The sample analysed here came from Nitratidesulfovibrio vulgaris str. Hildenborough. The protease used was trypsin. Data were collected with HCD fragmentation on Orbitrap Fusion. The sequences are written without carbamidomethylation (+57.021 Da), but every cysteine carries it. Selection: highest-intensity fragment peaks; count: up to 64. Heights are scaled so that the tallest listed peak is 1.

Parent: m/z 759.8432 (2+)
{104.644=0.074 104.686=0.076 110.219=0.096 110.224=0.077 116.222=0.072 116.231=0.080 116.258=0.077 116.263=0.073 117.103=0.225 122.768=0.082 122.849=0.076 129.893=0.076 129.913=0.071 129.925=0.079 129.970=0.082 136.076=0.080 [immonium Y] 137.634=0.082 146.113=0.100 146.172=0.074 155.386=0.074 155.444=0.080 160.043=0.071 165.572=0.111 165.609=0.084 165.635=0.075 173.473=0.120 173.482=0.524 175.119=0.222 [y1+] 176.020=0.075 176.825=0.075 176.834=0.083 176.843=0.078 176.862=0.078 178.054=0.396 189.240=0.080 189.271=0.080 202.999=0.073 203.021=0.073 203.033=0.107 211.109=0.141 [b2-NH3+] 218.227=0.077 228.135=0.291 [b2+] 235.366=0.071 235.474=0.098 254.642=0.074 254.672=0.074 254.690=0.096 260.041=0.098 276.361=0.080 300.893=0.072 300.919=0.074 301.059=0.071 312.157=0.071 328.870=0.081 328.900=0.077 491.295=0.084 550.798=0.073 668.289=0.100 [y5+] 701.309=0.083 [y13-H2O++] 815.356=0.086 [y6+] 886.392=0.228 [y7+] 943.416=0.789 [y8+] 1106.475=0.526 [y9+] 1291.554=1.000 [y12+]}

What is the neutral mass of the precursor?
A neutral mass of 1517.672 Da follows from (m/z − 1.00728) × 2.

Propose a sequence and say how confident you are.
VQGGAYGAFCAFDR (0.99)

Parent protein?
Peptidase, M16 family (DVU_0941, Q72DI8), residues 821 to 834.